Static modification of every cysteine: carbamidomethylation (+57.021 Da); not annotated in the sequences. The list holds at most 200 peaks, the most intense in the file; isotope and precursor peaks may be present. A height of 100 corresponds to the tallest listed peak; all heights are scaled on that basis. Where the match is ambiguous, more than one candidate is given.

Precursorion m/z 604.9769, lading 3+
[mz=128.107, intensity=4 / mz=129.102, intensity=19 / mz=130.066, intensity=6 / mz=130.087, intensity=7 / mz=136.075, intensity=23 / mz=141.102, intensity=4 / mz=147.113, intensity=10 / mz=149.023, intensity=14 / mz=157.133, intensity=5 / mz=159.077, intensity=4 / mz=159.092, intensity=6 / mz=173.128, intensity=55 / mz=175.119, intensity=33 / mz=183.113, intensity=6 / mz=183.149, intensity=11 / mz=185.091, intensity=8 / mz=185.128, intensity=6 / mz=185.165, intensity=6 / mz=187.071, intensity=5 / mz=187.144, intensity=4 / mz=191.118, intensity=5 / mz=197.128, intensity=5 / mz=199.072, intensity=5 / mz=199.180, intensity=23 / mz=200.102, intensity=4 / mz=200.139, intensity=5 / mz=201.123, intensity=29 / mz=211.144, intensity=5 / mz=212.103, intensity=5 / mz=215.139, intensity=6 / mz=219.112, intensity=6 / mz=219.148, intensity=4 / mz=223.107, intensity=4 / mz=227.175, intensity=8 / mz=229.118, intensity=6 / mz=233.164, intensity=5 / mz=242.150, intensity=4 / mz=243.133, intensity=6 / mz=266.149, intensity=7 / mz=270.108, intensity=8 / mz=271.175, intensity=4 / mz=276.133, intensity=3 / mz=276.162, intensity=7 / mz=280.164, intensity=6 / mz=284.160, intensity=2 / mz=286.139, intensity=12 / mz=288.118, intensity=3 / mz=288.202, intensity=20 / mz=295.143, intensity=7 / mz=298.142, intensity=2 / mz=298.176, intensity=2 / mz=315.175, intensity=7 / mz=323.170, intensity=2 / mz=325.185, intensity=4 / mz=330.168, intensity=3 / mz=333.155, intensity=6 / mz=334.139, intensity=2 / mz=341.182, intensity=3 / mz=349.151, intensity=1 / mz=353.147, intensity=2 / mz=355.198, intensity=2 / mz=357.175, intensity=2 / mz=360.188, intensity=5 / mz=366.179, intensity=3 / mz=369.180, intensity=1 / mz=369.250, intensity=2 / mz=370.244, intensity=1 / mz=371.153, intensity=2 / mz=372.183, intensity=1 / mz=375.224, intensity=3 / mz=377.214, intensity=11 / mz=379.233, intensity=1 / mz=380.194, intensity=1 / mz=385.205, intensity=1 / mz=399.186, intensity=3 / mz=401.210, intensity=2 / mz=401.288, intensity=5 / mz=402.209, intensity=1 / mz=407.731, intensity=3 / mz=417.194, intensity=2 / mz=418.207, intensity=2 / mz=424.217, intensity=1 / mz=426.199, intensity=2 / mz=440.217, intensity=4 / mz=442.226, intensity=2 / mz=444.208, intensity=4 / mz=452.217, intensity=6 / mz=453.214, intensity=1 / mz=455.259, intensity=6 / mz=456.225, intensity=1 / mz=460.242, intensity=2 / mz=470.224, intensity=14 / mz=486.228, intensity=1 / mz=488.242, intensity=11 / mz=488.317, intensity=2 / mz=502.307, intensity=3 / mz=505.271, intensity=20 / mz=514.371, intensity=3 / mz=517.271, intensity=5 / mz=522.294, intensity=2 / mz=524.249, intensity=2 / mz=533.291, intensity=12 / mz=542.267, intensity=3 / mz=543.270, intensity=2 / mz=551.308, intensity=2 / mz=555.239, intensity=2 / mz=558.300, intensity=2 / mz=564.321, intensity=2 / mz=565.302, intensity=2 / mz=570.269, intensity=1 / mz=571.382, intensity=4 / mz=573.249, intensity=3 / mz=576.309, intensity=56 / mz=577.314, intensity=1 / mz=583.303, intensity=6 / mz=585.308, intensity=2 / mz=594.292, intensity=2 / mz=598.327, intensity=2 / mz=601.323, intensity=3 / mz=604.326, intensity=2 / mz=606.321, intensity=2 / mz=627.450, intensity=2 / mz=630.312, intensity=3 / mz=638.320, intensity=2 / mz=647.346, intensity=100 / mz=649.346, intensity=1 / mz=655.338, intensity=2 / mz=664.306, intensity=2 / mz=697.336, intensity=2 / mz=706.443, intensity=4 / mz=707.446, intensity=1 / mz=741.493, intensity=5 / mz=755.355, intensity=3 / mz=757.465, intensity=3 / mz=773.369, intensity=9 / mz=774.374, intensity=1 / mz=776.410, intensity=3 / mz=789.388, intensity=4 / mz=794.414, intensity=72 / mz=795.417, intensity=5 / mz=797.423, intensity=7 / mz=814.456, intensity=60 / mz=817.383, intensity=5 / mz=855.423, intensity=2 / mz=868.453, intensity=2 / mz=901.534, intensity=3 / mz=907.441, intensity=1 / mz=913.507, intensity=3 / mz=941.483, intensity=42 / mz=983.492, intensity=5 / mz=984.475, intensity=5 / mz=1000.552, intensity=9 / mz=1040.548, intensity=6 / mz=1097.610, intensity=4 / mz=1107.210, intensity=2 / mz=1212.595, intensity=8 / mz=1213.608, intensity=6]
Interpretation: TVESALGDVFFAAQTTR
Confidence: 99%
Chemical formula: C80H125N21O27
Calculated mass: 1811.9054 Da
Mass error: +1.9 ppm
Matched intensity: 53%
Stretches of unproven order: T1-V2, A5-L6, G7-D8
Peak annotations: 157.133 is internal AL-CO; 159.077 is internal SA; 173.128 is a2; 175.119 is y1; 183.113 is b2-H2O; 185.128 is internal AL; 191.118 is internal FA-CO; 200.102 is internal AQ; 201.123 is b2; 219.112 is internal FA; 229.118 is internal VE; 242.150 is internal ALG; 270.108 is internal ESA-H2O; 276.162 is y2; 286.139 is internal LGD; 288.118 is internal ESA; 295.143 is internal FF; 315.175 is y6-H2O^2+; 330.168 is b3; 357.175 is internal ALGD; 360.188 is y3-NH3; 366.179 is internal FFA; 377.214 is y3; 385.205 is internal LGDV; 399.186 is b4-H2O; 417.194 is b4; 418.207 is internal FAAQ; 470.224 is b5-H2O; 505.271 is y4; 558.300 is y5-H2O; 576.309 is y5; 577.314 is y5 isotope; 583.303 is b6-H2O; 601.323 is b6; 647.346 is y6; 755.355 is b8-H2O; 773.369 is b8; 774.374 is b8 isotope; 776.410 is y7-H2O; 794.414 is y7; 795.417 is y7 isotope; 941.483 is y8; 1040.548 is y9; 1212.595 is y11; 1213.608 is y11 isotope

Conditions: This sample is of Schistosoma mansoni origin. The sample: material: male posterior third (back end); time: adult, 45 days after mouse infection; sex: male. Peptides were produced with trypsin as the protease.